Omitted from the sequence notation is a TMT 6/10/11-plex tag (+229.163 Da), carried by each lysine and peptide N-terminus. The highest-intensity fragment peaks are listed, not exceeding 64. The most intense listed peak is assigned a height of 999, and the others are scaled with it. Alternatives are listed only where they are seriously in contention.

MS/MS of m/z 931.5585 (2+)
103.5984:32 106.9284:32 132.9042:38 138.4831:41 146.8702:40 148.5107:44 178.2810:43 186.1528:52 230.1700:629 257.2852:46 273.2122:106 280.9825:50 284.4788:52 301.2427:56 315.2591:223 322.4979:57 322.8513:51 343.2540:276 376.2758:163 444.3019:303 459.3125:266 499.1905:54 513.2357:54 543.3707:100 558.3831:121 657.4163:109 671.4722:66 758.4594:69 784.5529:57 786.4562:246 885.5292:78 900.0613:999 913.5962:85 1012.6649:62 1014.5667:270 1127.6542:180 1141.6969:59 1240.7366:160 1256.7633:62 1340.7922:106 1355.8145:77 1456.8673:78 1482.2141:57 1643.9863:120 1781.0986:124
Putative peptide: ITVNEVELLVM[Oxidation]K
Confidence in the match: 99%
Modified residues: oxidation on M11
Error: +1.3 ppm
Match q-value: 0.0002
Protein: 26S proteasome non-ATPase regulatory subunit 13 (PSMD13, A0A8C0TIV2)
Location: 302-313
Neutral mass: 1861.102 Da
Fragment assignments: whole tag at 230.1700 | a1 at 315.2591 | b1 at 343.2540 | y1 at 376.2758 | b2 at 444.3019 | y2-CH4SO at 459.3125 | b3 at 543.3707 | y3-CH4SO at 558.3831 | b4 at 657.4163 | a5 at 758.4594 | y5-CH4SO at 784.5529 | b5 at 786.4562 | b6 at 885.5292 | y6-CH4SO at 913.5962 | y7-CH4SO at 1012.6649 | b7 at 1014.5667 | b8 at 1127.6542 | y8-CH4SO at 1141.6969 | b9 at 1240.7366

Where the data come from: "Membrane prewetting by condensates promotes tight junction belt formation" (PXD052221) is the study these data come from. Sample from Canis lupus familiaris. The sample: strain: MDCK-II. The protease used was trypsin. Instrument for these spectra: Orbitrap Fusion Lumos.